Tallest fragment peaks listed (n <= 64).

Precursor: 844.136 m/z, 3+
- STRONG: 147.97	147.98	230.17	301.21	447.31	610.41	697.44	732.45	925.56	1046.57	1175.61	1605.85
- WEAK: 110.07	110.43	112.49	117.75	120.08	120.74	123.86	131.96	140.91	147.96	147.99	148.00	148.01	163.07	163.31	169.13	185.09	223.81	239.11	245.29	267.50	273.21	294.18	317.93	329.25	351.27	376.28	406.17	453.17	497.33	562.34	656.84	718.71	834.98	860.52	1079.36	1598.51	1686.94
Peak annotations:
  110.07 immonium H
  230.17 cleaved tag
  273.21 a1+
  294.18 internal-PPV
  301.21 b1+
  376.28 y1+
  447.31 y2+
  453.17 internal-HEGE
  497.33 b3+
  562.34 y3+
  610.41 b4+
  656.84 y10++
  697.44 b5+
  732.45 y5+
  925.56 b7+
  1046.57 y8+
  1175.61 y9+
  1605.85 y13+
Rank 1: (tmt)-APVLSIDPPVHEGEQGIDAK(tmt)
Match probability: 99%
Mods: a TMT 6/10/11-plex tag on the N-terminus and a TMT 6/10/11-plex tag on K20; Chemical formula: C107[13C]8H186N26[15N]2O35; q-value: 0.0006; Protein match: Enhancer of mRNA-decapping protein 3 (EDC3, A0A8C0MWV1); Protein positions: 455-474; Precursor neutral mass: 2529.386 Da

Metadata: The analysed material came from Canis lupus familiaris. Conditions of this sample: strain: MDCK-II. The sample was digested using trypsin. MS/MS acquired on Orbitrap Fusion Lumos.